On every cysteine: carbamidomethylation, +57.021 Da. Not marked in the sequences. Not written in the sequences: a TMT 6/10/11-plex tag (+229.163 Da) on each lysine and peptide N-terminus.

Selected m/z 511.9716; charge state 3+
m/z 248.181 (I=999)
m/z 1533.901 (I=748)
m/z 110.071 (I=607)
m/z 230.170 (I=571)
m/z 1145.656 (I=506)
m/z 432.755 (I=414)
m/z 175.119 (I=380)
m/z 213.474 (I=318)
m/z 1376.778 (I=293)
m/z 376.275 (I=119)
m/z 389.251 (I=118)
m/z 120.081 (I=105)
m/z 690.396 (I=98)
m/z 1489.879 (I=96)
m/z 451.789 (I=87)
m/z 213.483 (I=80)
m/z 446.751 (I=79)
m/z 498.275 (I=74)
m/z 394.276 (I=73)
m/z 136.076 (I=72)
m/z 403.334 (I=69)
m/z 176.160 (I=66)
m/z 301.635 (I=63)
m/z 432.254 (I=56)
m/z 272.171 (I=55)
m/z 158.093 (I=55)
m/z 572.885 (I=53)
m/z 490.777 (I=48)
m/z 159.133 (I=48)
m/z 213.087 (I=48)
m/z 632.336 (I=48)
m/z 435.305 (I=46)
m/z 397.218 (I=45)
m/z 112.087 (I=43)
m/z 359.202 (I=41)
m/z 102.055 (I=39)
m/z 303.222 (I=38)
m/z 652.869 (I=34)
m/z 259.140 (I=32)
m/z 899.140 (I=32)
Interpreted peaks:
mz,ion
175.119,y1 +R
389.251,y3 +IT
632.336,y5 +QD
394.276,b3^2+ +TVK
451.789,b4^2+ +D
1145.656,b6 +QD
158.093,y1-NH3
259.140,y2-NH3
303.222,a1
1533.901,p
112.087,imm(R-NH3)
230.170,tag ion
Assignment: TVKDQDITR
Confidence: 0.98
Formula: C60[13C]8H118N16[15N]2O21
Calculated mass: 1532.8928 Da
Error: +0.1 ppm
Bonds covered: 4 of 8

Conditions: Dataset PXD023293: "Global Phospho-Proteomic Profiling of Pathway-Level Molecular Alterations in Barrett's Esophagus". The analysed material came from Homo sapiens. Sample conditions: material: esophageal biopsy; multiplexed: Barrett's esophagus, paired adjacent normal and non-Barrett's control biopsies. Protein digestion was performed with trypsin. The data come from Q Exactive HF-X. These are deconvoluted peaks, so an ion of higher charge, the precursor included, can appear at its 1+ m/z.